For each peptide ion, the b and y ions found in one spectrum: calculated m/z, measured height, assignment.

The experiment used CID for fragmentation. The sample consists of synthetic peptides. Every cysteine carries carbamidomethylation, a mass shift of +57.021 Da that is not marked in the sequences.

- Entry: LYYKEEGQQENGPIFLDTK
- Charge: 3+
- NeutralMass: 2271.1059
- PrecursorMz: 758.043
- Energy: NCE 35
idx,m/z (Th),I,label
1,248.1605,12,y2
2,277.1547,12,b2
3,363.1874,17,y3
4,417.2420,10,y7^2
5,440.2180,5,b3
6,445.7527,3,y8^2
7,476.2715,20,y4
8,502.7742,5,y9^2
9,506.2427,4,b8^2
10,567.2955,1,y10^2
11,568.3130,5,b4
12,570.2720,20,b9^2
13,623.3399,50,y5
14,631.3248,17,y11^2
15,634.7933,49,b10^2
16,691.8148,36,b11^2
17,695.3541,5,y12^2
18,697.3555,7,b5
19,720.3255,36,b12^2
20,723.8648,21,y13^2
21,736.4240,10,y6
22,788.3861,3,y14^2
23,825.3939,22,b14^2
24,826.3981,27,b6
25,833.4767,36,y7
26,852.9074,6,y15^2
27,883.4196,7,b7
28,890.4982,55,y8
29,898.9282,11,b15^2
30,916.9549,17,y16^2
31,955.4702,21,b16^2
32,998.4866,100,y17^2
33,1004.5411,72,y9
34,1011.4782,26,b8
35,1012.9836,25,b17^2
36,1063.5074,8,b18^2
37,1080.0182,8,y18^2
38,1133.5837,16,y10
39,1139.5367,7,b9
40,1261.6423,3,y11
41,1268.5793,5,b10
42,1382.6223,2,b11
43,1439.6438,3,b12

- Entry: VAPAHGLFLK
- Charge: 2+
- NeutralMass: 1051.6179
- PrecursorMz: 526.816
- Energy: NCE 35
idx,m/z (Th),I,label
1,357.7185,3,y6^2
2,441.7634,100,y8^2
3,476.2616,2,b5
4,477.2820,7,y9^2
5,577.3708,2,y5
6,714.4297,3,y6
7,785.4669,1,y7
8,882.5196,9,y8
9,906.5196,2,b9

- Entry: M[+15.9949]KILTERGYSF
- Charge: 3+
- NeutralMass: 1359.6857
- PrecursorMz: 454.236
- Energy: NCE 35
idx,m/z (Th),I,label
1,166.0863,11,y1
2,253.1183,8,y2
3,302.1804,1,b5^2
4,430.2009,1,y7^2
5,444.7522,5,b7^2
6,554.7946,18,b9^2
7,598.3106,100,b10^2
8,607.3324,1,y10^2